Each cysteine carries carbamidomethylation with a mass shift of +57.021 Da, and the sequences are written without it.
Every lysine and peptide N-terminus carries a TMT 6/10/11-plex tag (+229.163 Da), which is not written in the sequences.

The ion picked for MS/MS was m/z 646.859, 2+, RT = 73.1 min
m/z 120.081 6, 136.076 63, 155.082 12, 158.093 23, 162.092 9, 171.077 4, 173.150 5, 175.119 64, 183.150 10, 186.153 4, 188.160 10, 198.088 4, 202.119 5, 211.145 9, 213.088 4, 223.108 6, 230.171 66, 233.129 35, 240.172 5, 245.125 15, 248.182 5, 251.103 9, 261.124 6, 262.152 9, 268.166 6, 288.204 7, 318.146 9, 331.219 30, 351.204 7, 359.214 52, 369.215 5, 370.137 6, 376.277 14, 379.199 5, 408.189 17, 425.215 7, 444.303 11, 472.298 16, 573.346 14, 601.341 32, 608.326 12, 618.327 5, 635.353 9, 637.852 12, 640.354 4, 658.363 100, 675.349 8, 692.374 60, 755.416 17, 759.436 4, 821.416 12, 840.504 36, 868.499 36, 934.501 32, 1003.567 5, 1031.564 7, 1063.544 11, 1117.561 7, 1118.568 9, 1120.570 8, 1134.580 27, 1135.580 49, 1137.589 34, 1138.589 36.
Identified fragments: 175.119 y1+ | 262.152 y2+ | 425.215 y3+ | 635.353 y5+ | 692.374 y6+ | 821.416 y7+ | 934.501 y8+ | 359.214 b1+ | 472.298 b2+ | 601.341 b3+ | 658.363 b4+ | 755.416 b5+ | 868.499 b6+ | 1031.564 b7+ | 158.093 y1-NH3+ | 245.125 y2-NH3+ | 408.189 y3-NH3+ | 618.327 y5-NH3+ | 675.349 y6-NH3+ | 640.354 b4-H2O+ | 331.219 a1+ | 444.303 a2+ | 573.346 a3+ | 840.504 a6+ | 1003.567 a7+ | 637.852 precursor-H2O++ | 155.082 int(GP) | 183.150 int(PI-CO) | 211.145 int(PI) | 223.108 int(YS-CO) | 251.103 int(YS) | 268.166 int(GPI) | 136.076 imm Y | 230.171 intact tag
Possible peptides:
  ELEGPIYSR	firm
Modifications: only the fixed ones | Molecular formula: C55[13C]4H94N13[15N]O18 | Calculated mass: 1291.6975 Da | Share of listed intensity explained: 70% | Cleavages seen: 8 of 8 | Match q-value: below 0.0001 | Protein: SLIT-ROBO Rho GTPase-activating protein 2 (Srgap2, Q91Z67) | Location: 684-692 | Organism: Mus musculus | Stretches of unproven order: none

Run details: Species sampled: Mus musculus. Enzymatic digestion was performed using trypsin. MS instrument: Orbitrap Fusion Lumos.